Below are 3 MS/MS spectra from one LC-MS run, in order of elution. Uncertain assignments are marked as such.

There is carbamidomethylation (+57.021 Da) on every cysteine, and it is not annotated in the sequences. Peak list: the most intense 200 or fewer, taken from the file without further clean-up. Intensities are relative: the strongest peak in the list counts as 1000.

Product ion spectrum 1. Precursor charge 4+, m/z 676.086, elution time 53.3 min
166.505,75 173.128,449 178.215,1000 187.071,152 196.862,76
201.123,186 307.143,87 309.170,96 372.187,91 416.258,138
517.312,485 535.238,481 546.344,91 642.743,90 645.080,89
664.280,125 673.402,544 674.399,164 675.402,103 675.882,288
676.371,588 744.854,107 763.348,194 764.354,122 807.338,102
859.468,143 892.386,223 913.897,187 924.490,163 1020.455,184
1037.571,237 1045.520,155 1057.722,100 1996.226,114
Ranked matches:
1. EK[+114.0429]MLAAK[+114.0429]SADGSAPAGEGEGVTLQR - 0.35
Peak identities: b2 = 372.187 | y3 = 416.258 | y4 = 517.312 | y6 = 673.402 | y6 13C = 674.399 | y6 13C2 = 675.402 | b13^2 = 744.854 | y8 = 859.468 | y10 = 1045.520

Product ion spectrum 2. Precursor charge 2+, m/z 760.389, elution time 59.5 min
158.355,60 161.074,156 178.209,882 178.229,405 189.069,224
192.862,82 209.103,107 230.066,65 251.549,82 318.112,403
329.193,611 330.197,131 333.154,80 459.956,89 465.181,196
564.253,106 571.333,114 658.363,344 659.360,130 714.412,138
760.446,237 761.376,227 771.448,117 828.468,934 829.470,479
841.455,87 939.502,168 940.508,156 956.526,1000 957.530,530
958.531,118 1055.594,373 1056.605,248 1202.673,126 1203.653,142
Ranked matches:
1. GMEFVQGLSK[+114.0429]PGR - 0.99
Peak identities: a2 = 161.074 | b2 = 189.069 | b3 = 318.112 | y3 = 329.193 | y3 13C = 330.197 | b4 = 465.181 | b5 = 564.253 | y4 = 571.333 | y5 = 658.363 | y6 = 771.448 | y7 = 828.468 | y7 13C = 829.470 | y8-NH3 = 939.502 | y8-NH3 13C = 940.508 | y8 = 956.526 | y8 13C = 957.530 | y8 13C2 = 958.531 | y9 = 1055.594 | y9 13C = 1056.605 | y10 = 1202.673

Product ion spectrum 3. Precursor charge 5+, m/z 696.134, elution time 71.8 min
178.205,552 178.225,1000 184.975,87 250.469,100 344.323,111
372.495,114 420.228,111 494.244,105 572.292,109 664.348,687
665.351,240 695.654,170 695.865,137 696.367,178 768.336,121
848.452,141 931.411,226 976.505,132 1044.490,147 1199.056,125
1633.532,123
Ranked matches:
1. HK[+114.0429]GEMAYIVVQNHM[+15.9949]NLSENASNNVPFSWK as its M+2 isotope - 0.90
Peak identities: y3 = 420.228 | b9^2 = 572.292 | y5 = 664.348 | y5 13C = 665.351 | b6 = 768.336 | b7 = 931.411 | b8 = 1044.490 | b20^2 = 1199.056

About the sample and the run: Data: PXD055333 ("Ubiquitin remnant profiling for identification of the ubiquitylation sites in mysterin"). The sample derives from Homo sapiens. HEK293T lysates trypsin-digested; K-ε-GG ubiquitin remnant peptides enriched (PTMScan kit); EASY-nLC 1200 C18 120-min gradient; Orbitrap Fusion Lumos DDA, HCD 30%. Sample details: strain: HEK293T; material: cells; genotype: mysterin RZ finger mutant (H4509A) overexpression; extract: K-ε-GG ubiquitin remnant peptide enrichment. Digest: trypsin. The peptide ions were fragmented by HCD; the mass spectrometer was Orbitrap Fusion Lumos.